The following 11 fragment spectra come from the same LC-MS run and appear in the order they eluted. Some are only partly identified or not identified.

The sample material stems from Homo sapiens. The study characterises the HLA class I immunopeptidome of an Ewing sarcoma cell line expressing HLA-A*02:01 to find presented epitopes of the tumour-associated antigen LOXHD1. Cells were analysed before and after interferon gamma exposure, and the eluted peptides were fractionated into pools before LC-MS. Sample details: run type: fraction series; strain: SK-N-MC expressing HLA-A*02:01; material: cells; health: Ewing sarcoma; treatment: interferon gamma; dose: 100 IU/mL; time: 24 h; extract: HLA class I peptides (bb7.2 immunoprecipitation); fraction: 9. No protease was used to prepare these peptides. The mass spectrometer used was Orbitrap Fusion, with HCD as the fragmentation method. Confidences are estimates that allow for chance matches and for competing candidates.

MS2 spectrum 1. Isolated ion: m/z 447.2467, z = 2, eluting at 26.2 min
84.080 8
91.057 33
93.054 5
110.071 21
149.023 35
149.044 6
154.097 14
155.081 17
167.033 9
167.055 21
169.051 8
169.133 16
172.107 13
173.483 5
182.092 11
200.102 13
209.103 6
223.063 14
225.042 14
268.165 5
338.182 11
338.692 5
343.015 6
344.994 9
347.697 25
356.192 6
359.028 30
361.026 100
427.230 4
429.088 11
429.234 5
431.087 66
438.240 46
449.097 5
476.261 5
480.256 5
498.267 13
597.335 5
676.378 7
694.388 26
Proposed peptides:
#1 QAPVAAHTV (prob. 0.99)
Elemental formula: C39H64N12O12 | Calculated monoisotopic mass: 892.4767 Da | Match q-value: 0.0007
Peak assignments:
imm(H) 110.071
a2 172.107
b2-18 182.092
b2 200.102
internal-APV 268.165
b7^2 338.182
y7-18^2 338.692
y7^2 347.697
y3 356.192
y4 427.230
precursor-18^2 438.240
internal-PVAAH 476.261
y5-18 480.256
y5 498.267
y6 597.335
y7-18 676.378
y7 694.388

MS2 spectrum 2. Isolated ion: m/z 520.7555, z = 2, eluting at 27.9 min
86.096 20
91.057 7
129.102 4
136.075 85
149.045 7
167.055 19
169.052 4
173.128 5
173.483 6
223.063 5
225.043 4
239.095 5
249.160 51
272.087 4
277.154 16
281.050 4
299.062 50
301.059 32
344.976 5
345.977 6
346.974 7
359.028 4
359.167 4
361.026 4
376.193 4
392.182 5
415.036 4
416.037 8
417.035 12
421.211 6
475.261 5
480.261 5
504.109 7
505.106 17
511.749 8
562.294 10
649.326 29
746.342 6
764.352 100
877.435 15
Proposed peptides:
#1 YLDSSVRNS (prob. 0.99)
Elemental formula: C43H69N13O17 | Calculated monoisotopic mass: 1039.4934 Da | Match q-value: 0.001
Peak assignments:
imm(L/I) 86.096
imm(Y) 136.075
a2 249.160
b2 277.154
y3-17 359.167
y3 376.193
b3 392.182
y4 475.261
precursor-18^2 511.749
y5 562.294
y6 649.326
y7-18 746.342
y7 764.352
y8 877.435

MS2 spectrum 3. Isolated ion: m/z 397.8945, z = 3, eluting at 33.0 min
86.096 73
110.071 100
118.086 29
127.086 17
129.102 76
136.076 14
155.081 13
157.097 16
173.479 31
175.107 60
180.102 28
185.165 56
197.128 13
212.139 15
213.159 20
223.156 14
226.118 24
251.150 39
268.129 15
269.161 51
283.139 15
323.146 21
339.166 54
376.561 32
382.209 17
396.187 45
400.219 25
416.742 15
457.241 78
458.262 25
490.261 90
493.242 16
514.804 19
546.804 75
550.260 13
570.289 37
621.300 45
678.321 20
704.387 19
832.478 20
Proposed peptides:
#1 VLM[+15.9949]KGQHLHL (prob. 0.99)
Elemental formula: C53H90N16O13S | Calculated monoisotopic mass: 1190.6594 Da | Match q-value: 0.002
Peak assignments:
imm(L/I) 86.096
imm(H) 110.071
a2 185.165
b2 213.159
y2-18 251.150
y2 269.161
internal-GQH 323.146
precursor-64^3 376.561
y7^2 416.742
y8-64^2 458.262
y8^2 490.261
y9-64^2 514.804
y9^2 546.804
y6 704.387
y7 832.478

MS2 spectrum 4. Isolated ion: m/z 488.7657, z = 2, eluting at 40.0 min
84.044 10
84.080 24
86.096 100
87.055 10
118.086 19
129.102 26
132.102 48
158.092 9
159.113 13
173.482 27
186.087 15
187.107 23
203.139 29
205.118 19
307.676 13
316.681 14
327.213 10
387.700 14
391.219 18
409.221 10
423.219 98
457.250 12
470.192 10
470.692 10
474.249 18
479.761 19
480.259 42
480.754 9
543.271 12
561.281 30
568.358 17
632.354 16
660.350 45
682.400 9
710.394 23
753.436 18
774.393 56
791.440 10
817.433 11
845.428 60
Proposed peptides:
#1 RIGM[+15.9949]SVNAI (prob. 0.99)
Elemental formula: C40H73N13O13S | Calculated monoisotopic mass: 975.5172 Da | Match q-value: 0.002
Peak assignments:
imm(L/I) 86.096
imm(N) 87.055
y1 132.102
internal-NA-28 158.092
internal-SV-28 159.113
internal-NA 186.087
internal-SV 187.107
y2 203.139
b3 327.213
b7^2 387.700
b8^2 423.219
b4 474.249
precursor-18^2 479.761
b5-18 543.271
b5 561.281
a6 632.354
b6 660.350
b7-64 710.394
b7 774.393
a8 817.433
b8 845.428

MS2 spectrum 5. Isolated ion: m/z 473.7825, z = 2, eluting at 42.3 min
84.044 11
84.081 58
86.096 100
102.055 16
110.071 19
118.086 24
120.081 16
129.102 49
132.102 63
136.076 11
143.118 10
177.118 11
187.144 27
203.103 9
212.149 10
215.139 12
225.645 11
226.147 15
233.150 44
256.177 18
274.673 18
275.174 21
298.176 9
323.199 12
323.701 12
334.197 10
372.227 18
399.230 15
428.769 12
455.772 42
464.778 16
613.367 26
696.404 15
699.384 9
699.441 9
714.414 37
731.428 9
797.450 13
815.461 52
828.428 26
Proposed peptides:
#1 KASVQVTTI (prob. 0.45)
#2 KLGQSVTTI (prob. 0.25)
Another sequence also explains some of the peaks.
Peak assignments for the leading candidate:
imm(Q-17) 84.044
imm(K-17) 84.081
imm(L/I) 86.096
y1 132.102
internal-TT 203.103
y2-18 215.139
y2 233.150
y3 334.197
b8-18^2 399.230
precursor-18^2 464.778
b6 613.367
b7-18 696.404
b7 714.414
b8-18 797.450
b8 815.461

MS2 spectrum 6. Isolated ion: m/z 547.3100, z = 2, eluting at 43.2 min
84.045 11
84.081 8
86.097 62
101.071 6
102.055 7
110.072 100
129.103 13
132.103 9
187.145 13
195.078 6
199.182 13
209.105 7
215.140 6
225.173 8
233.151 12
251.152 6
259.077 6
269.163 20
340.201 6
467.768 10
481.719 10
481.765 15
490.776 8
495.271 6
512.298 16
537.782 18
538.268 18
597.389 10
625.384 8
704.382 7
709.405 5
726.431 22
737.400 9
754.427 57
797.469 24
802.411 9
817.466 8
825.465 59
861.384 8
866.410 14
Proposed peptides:
#1 RLQNIEAHL (prob. 0.99)
Elemental formula: C47H80N16O14 | Calculated monoisotopic mass: 1092.6040 Da | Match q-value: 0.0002
Peak assignments:
imm(E-18) 84.045
imm(L/I) 86.097
imm(Q) 101.071
imm(E) 102.055
imm(H) 110.072
y1 132.103
internal-AH 209.105
y2-18 251.152
y2 269.163
y3 340.201
b8^2 481.765
b4-17 495.271
b4 512.298
a5 597.389
b5 625.384
a6 726.431
b6-17 737.400
b6 754.427
a7 797.469
b7 825.465

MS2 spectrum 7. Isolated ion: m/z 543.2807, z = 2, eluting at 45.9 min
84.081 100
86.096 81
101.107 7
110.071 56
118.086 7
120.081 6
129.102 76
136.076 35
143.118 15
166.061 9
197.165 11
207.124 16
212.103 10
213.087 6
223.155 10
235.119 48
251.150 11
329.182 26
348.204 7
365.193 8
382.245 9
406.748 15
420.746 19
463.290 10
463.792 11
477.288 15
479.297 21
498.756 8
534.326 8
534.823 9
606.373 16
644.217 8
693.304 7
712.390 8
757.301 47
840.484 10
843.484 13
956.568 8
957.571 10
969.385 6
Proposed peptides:
#1 GLYFHQHLA (prob. 0.35)
Peak assignments:
imm(L/I) 86.096
imm(H) 110.071
imm(F) 120.081
imm(Y) 136.076
a2 143.118
b8^2 498.756
Likely interfering peptide: KLLNHPHII, charge 2, m/z 542.84; its peaks: y3 382.245, y4 479.297, b5 606.373, b7 840.484, y7 843.484, y8 956.568

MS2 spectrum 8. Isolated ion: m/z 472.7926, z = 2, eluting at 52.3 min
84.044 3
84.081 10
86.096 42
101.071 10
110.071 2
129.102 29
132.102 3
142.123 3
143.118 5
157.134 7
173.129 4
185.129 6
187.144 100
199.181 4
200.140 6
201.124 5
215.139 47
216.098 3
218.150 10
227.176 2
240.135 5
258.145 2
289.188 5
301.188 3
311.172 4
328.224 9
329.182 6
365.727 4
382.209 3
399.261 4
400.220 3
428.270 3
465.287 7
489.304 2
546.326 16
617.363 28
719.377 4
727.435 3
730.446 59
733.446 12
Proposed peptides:
#1 TLLAGSLAKA (prob. 0.99)
Elemental formula: C42H77N11O13 | Calculated monoisotopic mass: 943.5702 Da | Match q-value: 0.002
Peak assignments:
imm(K-17) 84.081
imm(L/I) 86.096
internal-LA-28 157.134
internal-LA 185.129
a2 187.144
internal-LL-28 199.181
y2-18 200.140
y2-17 201.124
b2 215.139
internal-AGS 216.098
y2 218.150
internal-LL 227.176
internal-GSL-18 240.135
internal-GSL 258.145
y3 289.188
b3 328.224
internal-LAGS 329.182
y8^2 365.727
b4 399.261
b9^2 428.270
y5 489.304
y6 546.326
y7 617.363
b8 727.435
y8 730.446

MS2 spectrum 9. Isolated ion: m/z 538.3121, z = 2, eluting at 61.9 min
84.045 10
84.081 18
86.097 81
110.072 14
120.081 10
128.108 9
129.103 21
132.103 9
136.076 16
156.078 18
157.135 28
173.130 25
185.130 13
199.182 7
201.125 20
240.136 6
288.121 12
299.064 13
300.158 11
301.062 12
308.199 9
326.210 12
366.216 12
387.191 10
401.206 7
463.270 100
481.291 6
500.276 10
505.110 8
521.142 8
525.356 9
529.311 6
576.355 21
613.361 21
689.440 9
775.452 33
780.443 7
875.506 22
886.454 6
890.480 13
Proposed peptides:
#1 VTGEIIPPLH (prob. 0.99)
Elemental formula: C50H82N12O14 | Calculated monoisotopic mass: 1074.6073 Da | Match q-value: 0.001
Peak assignments:
imm(E-18) 84.045
imm(L/I) 86.097
imm(H) 110.072
y1 156.078
a2 173.130
b2 201.125
b3-18 240.136
internal-TGE 288.121
internal-IPP 308.199
y3 366.216
b4 387.191
internal-TGEI 401.206
y4 463.270
b5 500.276
precursor-18^2 529.311
y5 576.355
b6 613.361
y6 689.440
y8 875.506
Likely interfering peptide: AIDPRVQYL, charge 2, m/z 537.80; its peaks: y1 132.103, b2 185.130, b3 300.158, y6 775.452, b7 780.443, y7 890.480

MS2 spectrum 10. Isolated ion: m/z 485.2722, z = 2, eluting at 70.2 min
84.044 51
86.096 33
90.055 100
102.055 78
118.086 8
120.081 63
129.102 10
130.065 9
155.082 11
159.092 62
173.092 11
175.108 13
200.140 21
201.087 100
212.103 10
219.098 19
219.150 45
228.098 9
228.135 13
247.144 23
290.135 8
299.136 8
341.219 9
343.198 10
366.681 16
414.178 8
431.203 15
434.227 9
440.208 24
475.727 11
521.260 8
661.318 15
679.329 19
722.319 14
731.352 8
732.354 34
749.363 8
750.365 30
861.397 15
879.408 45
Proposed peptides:
#1 NLLATNPNL (prob. 0.90)
Elemental formula: C42H72N12O14 | Calculated monoisotopic mass: 968.5291 Da | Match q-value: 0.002
Peak assignments:
imm(L/I) 86.096
a2 200.140
b2 228.135
b3 341.219
y3 343.198
y4-17 440.208

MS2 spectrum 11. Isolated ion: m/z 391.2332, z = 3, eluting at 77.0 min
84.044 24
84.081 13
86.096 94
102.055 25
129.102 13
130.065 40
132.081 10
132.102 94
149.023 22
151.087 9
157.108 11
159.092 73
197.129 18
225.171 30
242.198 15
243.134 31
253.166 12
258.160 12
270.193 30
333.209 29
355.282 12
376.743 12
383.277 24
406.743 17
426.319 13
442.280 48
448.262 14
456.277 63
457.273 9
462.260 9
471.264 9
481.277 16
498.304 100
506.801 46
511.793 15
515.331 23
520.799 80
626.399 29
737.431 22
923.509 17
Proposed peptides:
#1 RLLDKWVEL (prob. 0.99)
Elemental formula: C55H90N14O14 | Calculated monoisotopic mass: 1170.6761 Da | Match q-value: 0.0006
Peak assignments:
imm(E-18) 84.044
imm(K-17) 84.081
imm(L/I) 86.096
imm(E) 102.055
y1 132.102
imm(W) 159.092
a2 242.198
y2-18 243.134
b2-17 253.166
b2 270.193
a3 355.282
b3 383.277
b6^2 406.743
b7^2 456.277
b4-17 481.277
b4 498.304
b8-18^2 511.793
b8^2 520.799
b5 626.399